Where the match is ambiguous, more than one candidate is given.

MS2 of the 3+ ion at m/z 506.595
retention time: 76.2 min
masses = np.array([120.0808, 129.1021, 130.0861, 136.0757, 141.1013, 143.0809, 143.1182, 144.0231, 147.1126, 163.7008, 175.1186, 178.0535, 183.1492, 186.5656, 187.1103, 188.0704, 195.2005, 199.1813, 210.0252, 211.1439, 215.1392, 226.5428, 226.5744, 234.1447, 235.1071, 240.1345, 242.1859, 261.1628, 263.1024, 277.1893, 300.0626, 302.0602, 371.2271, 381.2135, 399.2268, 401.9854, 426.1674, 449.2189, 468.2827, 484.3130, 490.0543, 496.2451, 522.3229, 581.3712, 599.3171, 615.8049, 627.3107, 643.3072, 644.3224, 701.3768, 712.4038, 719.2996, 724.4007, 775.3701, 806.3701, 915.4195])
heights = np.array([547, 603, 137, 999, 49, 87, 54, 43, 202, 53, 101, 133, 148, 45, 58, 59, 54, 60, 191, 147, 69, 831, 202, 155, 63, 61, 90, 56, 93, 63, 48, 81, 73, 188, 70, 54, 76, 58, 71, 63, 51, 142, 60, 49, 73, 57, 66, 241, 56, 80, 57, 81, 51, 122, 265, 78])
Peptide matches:
* LKELPMYFDFSK	very strong
Theoretical neutral mass: 1516.7636 Da
Intensity explained: 57%
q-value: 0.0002
Source protein: DUF3352 domain-containing protein (Ferpe_0476, H9UAS2)
Location: 410-421
Measured neutral mass: 1516.763 Da
Residues the ladder does not order: L1-K2
Fragment ions: 120.08 Imm-F, 129.10 y1-H2O, 130.09 y1-NH3, 136.08 Imm-Y, 147.11 y1, 183.15 internal LP-CO, 211.14 internal LP, 234.14 y2, 235.11 internal FS, 242.19 b2, 263.10 internal FD, 371.23 b3, 381.21 y3, 426.17 internal YFD, 468.28 internal KELP, 484.31 b4, 496.25 y4, 581.37 b5, 643.31 y5, 712.40 b6, 806.37 y6

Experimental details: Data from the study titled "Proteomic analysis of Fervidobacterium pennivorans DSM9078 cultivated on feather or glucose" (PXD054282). Sampled organism(s): Fervidobacterium pennivorans DSM 9078. Sample details: strain: DSM 9078; genome: CP003260. Digestion was done with trypsin. Spectra were acquired on Orbitrap Exploris 480.